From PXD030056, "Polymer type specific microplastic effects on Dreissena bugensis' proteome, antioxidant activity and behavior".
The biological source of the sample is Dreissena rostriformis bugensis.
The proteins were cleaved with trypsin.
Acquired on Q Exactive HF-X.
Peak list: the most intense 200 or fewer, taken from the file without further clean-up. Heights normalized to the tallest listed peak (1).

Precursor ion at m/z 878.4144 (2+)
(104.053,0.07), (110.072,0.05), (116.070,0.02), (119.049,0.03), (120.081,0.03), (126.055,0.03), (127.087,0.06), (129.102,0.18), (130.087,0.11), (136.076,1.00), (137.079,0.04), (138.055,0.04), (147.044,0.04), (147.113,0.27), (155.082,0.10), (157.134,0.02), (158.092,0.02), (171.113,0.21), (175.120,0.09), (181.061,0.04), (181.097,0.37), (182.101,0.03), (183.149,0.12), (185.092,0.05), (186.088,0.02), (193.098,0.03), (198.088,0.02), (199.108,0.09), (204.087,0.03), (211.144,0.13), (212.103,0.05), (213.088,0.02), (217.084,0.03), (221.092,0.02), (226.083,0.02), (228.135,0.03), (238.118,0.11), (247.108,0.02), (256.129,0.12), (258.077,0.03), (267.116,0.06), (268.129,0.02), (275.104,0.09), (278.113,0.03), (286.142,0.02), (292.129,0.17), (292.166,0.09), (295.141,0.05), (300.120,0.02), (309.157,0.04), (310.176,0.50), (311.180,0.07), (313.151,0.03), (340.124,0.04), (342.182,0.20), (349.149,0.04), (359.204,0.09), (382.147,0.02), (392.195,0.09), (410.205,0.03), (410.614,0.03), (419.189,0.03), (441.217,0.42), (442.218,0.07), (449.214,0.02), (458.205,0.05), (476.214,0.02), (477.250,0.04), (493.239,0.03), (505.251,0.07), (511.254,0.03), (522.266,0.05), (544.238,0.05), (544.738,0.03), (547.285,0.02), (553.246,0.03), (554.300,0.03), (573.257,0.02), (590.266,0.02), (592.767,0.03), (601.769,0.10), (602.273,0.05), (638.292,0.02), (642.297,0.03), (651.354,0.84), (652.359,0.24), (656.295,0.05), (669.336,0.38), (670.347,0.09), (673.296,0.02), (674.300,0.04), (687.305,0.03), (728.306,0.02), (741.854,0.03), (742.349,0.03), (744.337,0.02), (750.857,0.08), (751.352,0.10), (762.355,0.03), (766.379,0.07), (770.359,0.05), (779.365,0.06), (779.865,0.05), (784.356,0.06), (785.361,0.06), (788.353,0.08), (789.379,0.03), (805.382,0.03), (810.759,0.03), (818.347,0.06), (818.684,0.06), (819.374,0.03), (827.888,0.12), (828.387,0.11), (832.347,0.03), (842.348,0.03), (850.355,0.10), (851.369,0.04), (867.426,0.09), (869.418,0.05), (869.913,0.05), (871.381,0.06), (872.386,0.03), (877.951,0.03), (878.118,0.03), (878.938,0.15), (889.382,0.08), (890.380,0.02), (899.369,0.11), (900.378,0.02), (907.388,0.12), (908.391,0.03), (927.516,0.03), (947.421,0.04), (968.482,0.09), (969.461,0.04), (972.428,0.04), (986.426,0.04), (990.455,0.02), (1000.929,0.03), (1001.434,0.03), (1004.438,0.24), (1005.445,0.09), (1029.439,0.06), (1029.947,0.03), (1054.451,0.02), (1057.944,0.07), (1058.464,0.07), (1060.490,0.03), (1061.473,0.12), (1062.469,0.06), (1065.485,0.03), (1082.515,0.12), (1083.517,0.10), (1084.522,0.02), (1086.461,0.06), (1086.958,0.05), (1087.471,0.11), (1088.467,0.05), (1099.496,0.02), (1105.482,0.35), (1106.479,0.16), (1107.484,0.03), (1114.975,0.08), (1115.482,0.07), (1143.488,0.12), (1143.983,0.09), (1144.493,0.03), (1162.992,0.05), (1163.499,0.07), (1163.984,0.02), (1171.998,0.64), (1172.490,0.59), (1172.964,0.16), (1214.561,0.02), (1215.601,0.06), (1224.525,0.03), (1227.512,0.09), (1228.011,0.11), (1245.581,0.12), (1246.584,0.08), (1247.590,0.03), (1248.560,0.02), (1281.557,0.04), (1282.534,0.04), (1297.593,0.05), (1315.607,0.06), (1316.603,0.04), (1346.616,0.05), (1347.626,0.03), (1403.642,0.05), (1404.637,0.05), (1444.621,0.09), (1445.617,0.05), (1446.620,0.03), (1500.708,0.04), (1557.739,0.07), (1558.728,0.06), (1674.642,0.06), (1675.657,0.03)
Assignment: TPGPGTYNTTDPIMYK
Confidence: very strong
Modified residues: none | Chemical formula: C78H118N18O26S | Calculated monoisotopic mass: 1754.8185 Da | Error: -2.4 ppm | Matched intensity: 54% | Bond coverage: 15 of 15 | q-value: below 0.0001 | Protein match: Outer dense fiber protein 3 (DPMN_052261, A0A9D4CL53) | Neutral mass: 1754.814 Da
Assignments: 136.076 (Y immonium), 651.354 (y5), 310.176 (y2), 441.217 (y3), 181.097 (b2-H2O), 1105.482 (b11), 147.113 (y1), 652.359 (y5 isotope), 171.113 (a2), 342.182 (internal-PIM), 129.102 (y1-H2O), 1106.479 (b11 isotope), 211.144 (internal-PI), 1082.515 (y9), 827.888 (y15^2), 1245.581 (y10), 183.149 (internal-PI-CO), 256.129 (b3), 130.087 (y1-NH3), 1087.471 (b11-H2O), 238.118 (b3-H2O), 828.387 (y15^2 isotope), 751.352 (y13^2 isotope), 155.082 (internal-PG), 1083.517 (y9 isotope), 867.426 (y7), 292.166 (y2-H2O), 199.108 (b2), 968.482 (y8), 392.195 (b5-H2O), 1246.584 (y10 isotope), 750.857 (y13^2), 788.353 (b8), 505.251 (internal-PIMY), 442.218 (y3 isotope), 766.379 (y6), 1557.739 (y14), 311.180 (y2 isotope), 104.053 (M immonium), 779.365 (y14^2), 1315.607 (b13), 871.381 (b9-H2O), 127.087 (internal-PG-CO), 770.359 (b8-H2O), 1297.593 (b13-H2O), 1404.637 (y12 isotope), 185.092 (internal-DP-CO), 1088.467 (b11-H2O isotope), 1403.642 (y12), 1346.616 (y11), 779.865 (y14^2 isotope), 656.295 (b7-H2O), 212.103 (internal-GPG), 869.418 (precursor-H2O^2), 869.913 (precursor-H2O^2 isotope), 1316.603 (b13 isotope), 137.079 (Y immonium isotope), 309.157 (internal-PGPG), 972.428 (b10-H2O), 1500.708 (y13), 511.254 (b6), 1347.626 (y11 isotope), 741.854 (y13-H2O^2), 217.084 (internal-TD), 493.239 (b6-H2O), 819.374 (y15-NH3^2), 228.135 (a3), 1247.590 (y10 2nd isotope), 313.151 (internal-GPGT), 742.349 (y13-H2O^2 isotope), 554.300 (y4), 1065.485 (y9-NH3), 182.101 (b2-H2O isotope), 872.386 (b9-H2O isotope), 410.205 (b5), 1107.484 (b11 2nd isotope), 278.113 (internal-YN), 1084.522 (y9 2nd isotope), 990.455 (b10), 213.088 (internal-DP)